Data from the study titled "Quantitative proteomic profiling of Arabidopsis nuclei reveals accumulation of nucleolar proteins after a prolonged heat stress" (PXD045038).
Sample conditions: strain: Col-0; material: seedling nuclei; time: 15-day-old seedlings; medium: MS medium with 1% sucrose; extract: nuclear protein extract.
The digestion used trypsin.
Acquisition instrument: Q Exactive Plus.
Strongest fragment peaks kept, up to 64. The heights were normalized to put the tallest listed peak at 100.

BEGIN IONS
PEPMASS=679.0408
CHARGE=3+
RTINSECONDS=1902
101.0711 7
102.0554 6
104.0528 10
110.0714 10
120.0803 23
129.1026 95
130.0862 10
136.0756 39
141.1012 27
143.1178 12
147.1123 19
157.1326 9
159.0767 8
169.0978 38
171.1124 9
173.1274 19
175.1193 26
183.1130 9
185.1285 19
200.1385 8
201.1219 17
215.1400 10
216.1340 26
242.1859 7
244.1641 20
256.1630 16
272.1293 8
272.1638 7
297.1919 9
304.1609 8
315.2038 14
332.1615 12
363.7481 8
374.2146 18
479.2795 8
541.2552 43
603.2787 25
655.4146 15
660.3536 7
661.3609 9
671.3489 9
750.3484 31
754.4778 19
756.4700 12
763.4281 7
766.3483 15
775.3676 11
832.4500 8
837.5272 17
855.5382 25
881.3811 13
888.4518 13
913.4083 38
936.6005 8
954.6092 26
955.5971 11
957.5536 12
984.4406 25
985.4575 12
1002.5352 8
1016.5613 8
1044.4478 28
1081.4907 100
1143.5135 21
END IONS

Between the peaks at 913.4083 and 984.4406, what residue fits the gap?
Gap 71.0323: alanine (A), residue mass 71.0371.

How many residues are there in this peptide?
Residues: 18.

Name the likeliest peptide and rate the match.
#1 KIKDAVVTVPAYFNDAQR | very strong

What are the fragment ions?
immonium Q (101.0711) | immonium F (120.0803) | immonium Y (136.0756) | int PA-28 (141.1012) | int AV-28 (143.1178) | int PA (169.0978) | int AV (171.1124) | int VT-28 (173.1274) | y1 (175.1193) | int VT-18 (183.1130) | int VT (201.1219) | b2 (242.1859) | int PAY (332.1615) | y3 (374.2146) | y9(2+) (541.2552) | y5 (603.2787) | b6 (655.4146) | y6 (750.3484) | b7 (754.4778) | b8-18 (837.5272) | b8 (855.5382) | y16-18(2+) (888.4518) | y7 (913.4083) | b9-18 (936.6005) | b9 (954.6092) | y8 (984.4406) | y9 (1081.4907)

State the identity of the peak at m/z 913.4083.
m/z 913.4083 is due to y7, that is, the last 7 residues (YFNDAQR), charge 1+.

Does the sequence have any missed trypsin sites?
It contains 2, located after K1 and K3.